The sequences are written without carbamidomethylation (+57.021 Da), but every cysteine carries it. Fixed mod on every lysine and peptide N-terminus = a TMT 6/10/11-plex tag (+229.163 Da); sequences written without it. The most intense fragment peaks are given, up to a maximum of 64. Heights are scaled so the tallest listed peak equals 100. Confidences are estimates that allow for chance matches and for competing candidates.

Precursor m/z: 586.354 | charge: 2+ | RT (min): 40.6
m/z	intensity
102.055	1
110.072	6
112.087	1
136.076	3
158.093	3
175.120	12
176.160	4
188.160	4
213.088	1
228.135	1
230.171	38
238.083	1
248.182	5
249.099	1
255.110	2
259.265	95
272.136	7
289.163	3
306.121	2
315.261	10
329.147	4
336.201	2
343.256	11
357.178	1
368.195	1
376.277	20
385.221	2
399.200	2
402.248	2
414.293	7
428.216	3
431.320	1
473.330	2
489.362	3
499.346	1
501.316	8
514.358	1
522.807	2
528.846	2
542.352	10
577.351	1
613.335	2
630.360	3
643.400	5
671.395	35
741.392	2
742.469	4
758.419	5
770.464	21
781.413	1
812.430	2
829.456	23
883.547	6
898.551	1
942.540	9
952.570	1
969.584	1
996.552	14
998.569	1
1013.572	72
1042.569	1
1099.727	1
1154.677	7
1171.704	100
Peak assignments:
immonium E: 102.055
immonium R-NH3: 112.087
y1-NH3: 158.093
y1: 175.120
whole tag: 230.171
y2-NH3: 272.136
y2: 289.163
a1: 315.261
internal AQE: 329.147
b1: 343.256
internal QEV: 357.178
y3-NH3: 385.221
y3: 402.248
b2: 414.293
internal AQEV: 428.216
y4: 501.316
a3: 514.358
b3: 542.352
prec-H2O++: 577.351
y5-NH3: 613.335
y5: 630.360
a4: 643.400
b4: 671.395
y6-NH3: 741.392
a5: 742.469
y6: 758.419
b5: 770.464
y7-NH3: 812.430
y7: 829.456
b6: 883.547
prec: 1171.704
Assignment: IAQEVINR
How sure: 0.99
Other possibilities: none close
Modified residues: only the fixed ones
Formula: C48[13C]4H91N14[15N]O15
Monoisotopic mass: 1170.6924 Da
Explained intensity: 55%
Bond coverage: 7 of 7
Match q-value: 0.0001
Precursor neutral mass: 1170.693 Da

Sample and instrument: Sample organism: Bacillus subtilis PY79. The sample: strain: PY79; material: mature spores; extract: high pH reversed-phase peptide fraction; fraction: 3. The proteins had been digested by trypsin. Spectrometer: Orbitrap Fusion.